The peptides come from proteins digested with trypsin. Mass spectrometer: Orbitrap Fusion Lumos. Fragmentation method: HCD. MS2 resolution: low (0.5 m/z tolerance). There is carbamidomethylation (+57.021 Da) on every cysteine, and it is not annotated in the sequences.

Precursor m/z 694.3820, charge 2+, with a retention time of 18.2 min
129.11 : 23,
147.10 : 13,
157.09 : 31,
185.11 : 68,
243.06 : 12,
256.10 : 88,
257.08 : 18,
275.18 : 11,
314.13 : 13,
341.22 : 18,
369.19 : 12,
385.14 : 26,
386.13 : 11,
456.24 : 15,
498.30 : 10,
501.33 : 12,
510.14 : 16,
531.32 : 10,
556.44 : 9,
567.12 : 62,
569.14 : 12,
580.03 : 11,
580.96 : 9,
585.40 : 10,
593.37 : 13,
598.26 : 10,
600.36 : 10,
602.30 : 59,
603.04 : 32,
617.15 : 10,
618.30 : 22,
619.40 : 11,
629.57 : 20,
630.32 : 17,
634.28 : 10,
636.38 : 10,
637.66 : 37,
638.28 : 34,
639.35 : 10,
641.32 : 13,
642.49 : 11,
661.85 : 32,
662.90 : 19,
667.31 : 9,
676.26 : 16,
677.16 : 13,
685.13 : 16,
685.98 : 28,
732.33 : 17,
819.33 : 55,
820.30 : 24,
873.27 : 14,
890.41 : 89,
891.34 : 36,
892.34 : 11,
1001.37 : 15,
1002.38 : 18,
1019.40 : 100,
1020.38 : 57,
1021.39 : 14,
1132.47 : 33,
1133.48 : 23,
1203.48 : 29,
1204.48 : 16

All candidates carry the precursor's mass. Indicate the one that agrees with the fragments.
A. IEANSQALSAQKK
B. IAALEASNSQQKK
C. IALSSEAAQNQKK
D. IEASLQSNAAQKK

B fits best. Count the b and y ions that match: 6 for A, 19 for B, 7 for C and 6 for D.

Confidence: secure, 99%
Peak identities: 147.10: y1, 157.09: a2, 185.11: b2, 256.10: b3, 275.18: y2, 341.22: a4, 369.19: b4, 385.14: y3-H2O, 498.30: b5, 510.14: y9(2+), 531.32: y4, 567.12: y10(2+), 569.14: b6, 602.30: y11(2+), 618.30: y5, 619.40: y5+i, 637.66: y12(2+), 732.33: y6, 819.33: y7, 820.30: y7+i, 890.41: y8, 891.34: y8+i, 1002.38: y9-NH3, 1019.40: y9, 1020.38: y9+i, 1132.47: y10, 1133.48: y10+i, 1203.48: y11, 1204.48: y11+i